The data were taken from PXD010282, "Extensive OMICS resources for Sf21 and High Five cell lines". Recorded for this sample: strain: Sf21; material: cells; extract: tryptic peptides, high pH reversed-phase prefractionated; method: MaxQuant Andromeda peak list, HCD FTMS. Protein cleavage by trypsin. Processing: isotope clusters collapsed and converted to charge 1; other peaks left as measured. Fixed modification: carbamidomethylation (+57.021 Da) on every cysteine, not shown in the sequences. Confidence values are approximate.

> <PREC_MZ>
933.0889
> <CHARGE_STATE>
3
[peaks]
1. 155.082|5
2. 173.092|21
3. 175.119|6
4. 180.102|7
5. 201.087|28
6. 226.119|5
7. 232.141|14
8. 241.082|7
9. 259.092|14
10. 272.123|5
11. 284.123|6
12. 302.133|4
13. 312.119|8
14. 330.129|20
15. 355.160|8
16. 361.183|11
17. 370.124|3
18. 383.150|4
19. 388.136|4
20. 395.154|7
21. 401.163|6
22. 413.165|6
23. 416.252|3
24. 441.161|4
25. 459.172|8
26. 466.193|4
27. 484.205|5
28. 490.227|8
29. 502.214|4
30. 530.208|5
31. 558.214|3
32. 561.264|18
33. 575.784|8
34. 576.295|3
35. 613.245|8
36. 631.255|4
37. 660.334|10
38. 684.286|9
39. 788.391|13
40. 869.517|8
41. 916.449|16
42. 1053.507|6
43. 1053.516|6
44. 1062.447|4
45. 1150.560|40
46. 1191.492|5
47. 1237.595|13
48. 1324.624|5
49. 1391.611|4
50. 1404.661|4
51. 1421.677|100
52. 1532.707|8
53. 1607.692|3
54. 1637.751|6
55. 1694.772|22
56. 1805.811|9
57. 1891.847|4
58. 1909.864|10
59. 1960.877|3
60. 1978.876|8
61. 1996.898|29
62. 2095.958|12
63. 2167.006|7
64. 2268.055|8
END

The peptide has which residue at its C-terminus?
Arginine, i.e. R.

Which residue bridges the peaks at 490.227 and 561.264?
Here the gap is 71.037, a match for alanine (A) with its residue mass of 71.037.

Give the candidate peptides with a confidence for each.
1. AEEEATAVSSQGSEPSSPHQQVAEEGR [0.99]

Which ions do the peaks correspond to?
a2 (173.092), y1 (175.119), b2 (201.087), y2 (232.141), int EE-H2O (241.082), int EE (259.092), int PSS (272.123), a3 (302.133), b3-H2O (312.119), b3 (330.129), y3 (361.183), int EEE-H2O (370.124), int EEE (388.136), b4-H2O (441.161), b4 (459.172), y4 (490.227), a5 (502.214), b5 (530.208), y5 (561.264), y10^2 (575.784), b6-H2O (613.245), b6 (631.255), y6 (660.334), b7-H2O (684.286), y7 (788.391), y8 (916.449), y9 (1053.507), y10 (1150.560), y11 (1237.595), y12 (1324.624), y13-NH3 (1404.661), y13 (1421.677), y14-H2O (1532.707), y15 (1637.751), y16 (1694.772), y17-NH3 (1805.811), y18-H2O (1891.847), y18 (1909.864), y19-H2O (1978.876), y19 (1996.898), y20 (2095.958), y21 (2167.006), y22 (2268.055)